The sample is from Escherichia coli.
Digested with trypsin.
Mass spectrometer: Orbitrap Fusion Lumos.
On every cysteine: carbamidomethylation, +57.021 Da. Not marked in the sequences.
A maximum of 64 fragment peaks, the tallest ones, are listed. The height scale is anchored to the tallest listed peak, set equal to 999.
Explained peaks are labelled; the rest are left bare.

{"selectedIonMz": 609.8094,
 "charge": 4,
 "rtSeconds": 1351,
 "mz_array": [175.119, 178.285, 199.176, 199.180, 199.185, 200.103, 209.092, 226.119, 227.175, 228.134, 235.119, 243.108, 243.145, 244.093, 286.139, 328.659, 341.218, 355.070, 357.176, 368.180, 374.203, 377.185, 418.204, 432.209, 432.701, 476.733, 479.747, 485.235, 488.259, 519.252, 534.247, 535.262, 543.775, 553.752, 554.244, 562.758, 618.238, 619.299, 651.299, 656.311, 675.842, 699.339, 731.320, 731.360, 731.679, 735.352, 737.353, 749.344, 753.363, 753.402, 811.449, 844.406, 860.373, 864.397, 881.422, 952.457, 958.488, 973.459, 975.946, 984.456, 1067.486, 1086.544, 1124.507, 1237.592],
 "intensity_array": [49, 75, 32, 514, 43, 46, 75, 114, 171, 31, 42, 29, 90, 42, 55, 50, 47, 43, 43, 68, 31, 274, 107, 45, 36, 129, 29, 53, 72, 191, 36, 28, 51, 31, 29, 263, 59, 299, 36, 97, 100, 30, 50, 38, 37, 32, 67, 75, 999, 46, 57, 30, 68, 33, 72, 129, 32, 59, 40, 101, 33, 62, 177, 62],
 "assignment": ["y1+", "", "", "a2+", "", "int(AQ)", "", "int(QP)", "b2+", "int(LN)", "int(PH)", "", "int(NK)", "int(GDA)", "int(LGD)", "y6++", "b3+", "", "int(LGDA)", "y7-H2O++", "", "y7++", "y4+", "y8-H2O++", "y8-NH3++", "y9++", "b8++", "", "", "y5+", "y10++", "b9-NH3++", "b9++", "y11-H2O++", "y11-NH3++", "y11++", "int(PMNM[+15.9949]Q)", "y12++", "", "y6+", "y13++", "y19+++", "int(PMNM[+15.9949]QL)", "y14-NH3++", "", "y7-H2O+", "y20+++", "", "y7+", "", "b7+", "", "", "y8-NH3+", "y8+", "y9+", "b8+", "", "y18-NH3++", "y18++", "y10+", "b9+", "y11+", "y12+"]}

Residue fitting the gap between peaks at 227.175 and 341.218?
Peak-to-peak difference 114.043; matches asparagine (N), residue mass 114.043.

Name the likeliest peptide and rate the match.
  ILNKPMNM[+15.9949]QLLGDAQPHTGGER | probable
  ILNKPM[+15.9949]NMQLLGDAQPHTGGER | unlikely
These differ only in where the modification sits.

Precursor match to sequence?
With a calculated m/z of 609.8085, the error comes to +1.5 ppm.

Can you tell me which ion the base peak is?
What appears at m/z 753.363 is y7+, namely the last 7 residues (PHTGGER), charge 1+.

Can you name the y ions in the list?
y1, y4, y5, y6, y7, y8, y9, y10, y11, y12, y13, y18, y19 and y20.